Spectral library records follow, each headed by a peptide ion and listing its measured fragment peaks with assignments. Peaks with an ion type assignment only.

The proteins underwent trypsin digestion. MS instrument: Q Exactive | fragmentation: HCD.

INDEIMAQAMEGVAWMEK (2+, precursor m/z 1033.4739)
147.113:273 <y1>; 157.097:60 <internal GV>; 159.092:279 <Imm-W>; 187.071:110 <internal EG>;
211.108:134 <b2-NH3>; 215.139:195 <internal EI-CO>; 217.082:66 <internal DE-CO>; 217.137:70 <internal IM-CO>;
228.134:368 <b2>; 230.077:504 <internal ND>; 243.134:246 <internal EI>; 245.076:402 <internal DE>;
245.131:71 <internal IM>; 258.123:148 <internal AW>; 258.144:295 <y2-H2O>; 261.089:128 <internal ME>;
276.155:256 <y2>; 315.166:131 <a3>; 318.111:109 <internal MEG>; 318.128:67 <internal WM>;
326.134:122 <b3-NH3>; 331.143:161 <internal MAQ>; 343.161:576 <b3>; 358.160:397 <internal DEI>;
359.119:753 <internal NDE>; 407.195:439 <y3>; 444.208:186 <a4>; 454.192:155 <b4-H2O>;
455.177:252 <b4-NH3>; 460.183:54 <internal QAME>; 472.203:999 <b4>; 489.203:54 <internal DEIM>;
557.293:62 <a5>; 585.289:74 <b5>; 593.273:522 <y4>; 664.311:508 <y5>;
763.382:61 <y6>; 820.398:374 <y7>; 931.432:66 <y8-H2O>; 949.442:223 <y8>;
1080.484:245 <y9>; 1151.520:297 <y10>; 1279.580:170 <y11>; 1350.611:448 <y12>;
1481.653:300 <y13>; 1482.652:369 <y13 13C>
Confidence: high, 99%

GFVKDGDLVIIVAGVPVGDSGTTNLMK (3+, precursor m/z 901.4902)
197.128:172 <internal VP>; 199.180:103 <internal II-CO>; 200.139:76 <internal NL-CO>; 201.123:123 <internal DL-CO>;
205.097:41 <b2>; 213.160:146 <internal LV>; 216.098:58 <internal TN>; 227.175:92 <internal II>;
228.134:184 <internal NL>; 229.118:61 <internal DL>; 254.149:58 <internal GVP>; 261.124:41 <y2-NH3>;
278.153:70 <y2>; 284.197:45 <internal IVA>; 286.139:50 <internal GDL>; 304.165:42 <b3>;
326.244:57 <internal LVI>; 341.218:66 <internal IVAG>; 369.177:105 <internal PVGD>; 391.235:46 <y3>;
401.167:36 <internal DGDL>; 416.711:38 <b8 2+>; 466.247:216 <b9 2+>; 505.280:53 <y4>;
522.790:506 <b10 2+>; 579.332:381 <b11 2+>; 606.328:55 <y5>; 610.302:316 <y12 2+>;
628.865:148 <b12 2+>; 719.335:58 <b7>; 764.396:70 <y7>; 832.419:194 <b8>;
851.428:206 <y8>; 931.488:679 <b9>; 1023.480:327 <y10>; 1044.573:680 <b10>;
1122.547:66 <y11>; 1157.658:197 <b11>; 1201.589:55 <y12-H2O>; 1219.599:999 <y12>;
1318.670:41 <y13>; 1351.720:51 <p 2+>; 1375.687:116 <y14>; 1384.781:75 <b14>;
1446.723:53 <y15>; 1447.721:59 <y15 13C>
Confidence: high, 99%

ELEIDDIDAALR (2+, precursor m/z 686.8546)
102.055:412 <a1>; 112.087:37 <Imm-R-NH3>; 115.087:79 <internal AA-CO>; 143.082:46 <internal AA>;
157.133:66 <internal AL-CO>; 158.092:81 <y1-NH3>; 159.077:131 <internal DA-CO>; 175.119:347 <y1>;
185.129:49 <internal AL>; 187.071:134 <internal DA>; 201.123:175 <internal ID-CO>; 215.139:999 <a2>;
225.123:402 <b2-H2O>; 229.118:97 <internal ID>; 243.134:381 <b2>; 258.108:38 <internal DAA>;
271.176:63 <y2-NH3>; 288.203:178 <y2>; 344.145:77 <internal IDD>; 354.166:193 <b3-H2O>;
359.240:66 <y3>; 372.176:131 <b3>; 430.277:397 <y4>; 545.305:255 <y5>;
658.388:214 <y6>; 773.415:236 <y7>; 870.428:19 <y8-H2O>; 888.442:475 <y8>;
1001.527:237 <y9>; 1130.571:93 <y10>
Confidence: high, 99%

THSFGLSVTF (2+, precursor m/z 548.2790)
86.097:938 <Imm-L/I>; 110.072:192 <Imm-H>; 120.081:999 <Imm-F>; 143.118:61 <internal GL-CO>;
159.113:59 <internal SV-CO>; 166.086:787 <y1>; 169.097:21 <internal SV-H2O>; 171.113:39 <internal GL>;
173.128:73 <internal LS-CO>; 183.113:44 <internal LS-H2O>; 187.108:46 <internal SV>; 201.123:150 <internal LS>;
207.113:61 <internal SF-CO>; 211.119:36 <a2>; 225.098:40 <internal HS>; 235.108:38 <internal SF>;
239.114:334 <b2>; 249.123:129 <y2-H2O>; 258.145:24 <internal GLS>; 267.134:635 <y2>;
270.145:22 <internal SVT-H2O>; 288.155:50 <internal SVT>; 292.129:47 <internal SFG>; 308.135:38 <b3-H2O>;
326.145:122 <b3>; 406.208:21 <b8-H2O 2+>; 435.224:25 <y4-H2O>; 455.204:35 <b4-H2O>;
473.214:22 <b4>; 512.226:20 <b5-H2O>; 530.235:52 <b5>; 615.326:36 <a6>;
625.309:51 <b6-H2O>; 643.320:93 <b6>; 712.341:215 <b7-H2O>; 730.351:96 <b7>;
811.411:65 <b8-H2O>; 829.418:35 <b8>
Confidence: high, 99%